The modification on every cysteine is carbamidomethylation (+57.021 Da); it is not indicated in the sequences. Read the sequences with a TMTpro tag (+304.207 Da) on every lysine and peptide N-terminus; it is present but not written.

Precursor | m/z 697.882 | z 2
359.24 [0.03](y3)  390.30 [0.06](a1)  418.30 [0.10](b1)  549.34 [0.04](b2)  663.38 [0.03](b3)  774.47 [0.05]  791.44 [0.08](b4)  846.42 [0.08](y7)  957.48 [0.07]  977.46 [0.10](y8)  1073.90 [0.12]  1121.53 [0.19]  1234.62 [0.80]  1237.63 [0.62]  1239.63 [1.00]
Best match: LMNQMNARL
Certainty: secure
Modified residues: only the fixed ones
Molecular formula: C52[13C]7H104N16[15N]2O16S2
Monoisotopic mass: 1393.7495 Da
Explained intensity: 15%
Cleavages seen: 5 of 8
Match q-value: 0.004
Source protein: Hydroxysteroid dehydrogenase-like protein 2 (HSDL2, Q6YN16)
Protein positions: 410-418
Protein's organism: Homo sapiens
Precursor neutral mass: 1393.749 Da

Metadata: Biological source: Homo sapiens. Recorded for this sample: run type: fraction series; extract: whole proteome (no phospho-enrichment); tmt channels: vehicle (DMSO) or ALK inhibitor (AL1), monoculture or coculture with fibroblasts, 4 replicates each; fraction: 20. Proteins were cut into peptides with trypsin. Acquisition was done on Q Exactive.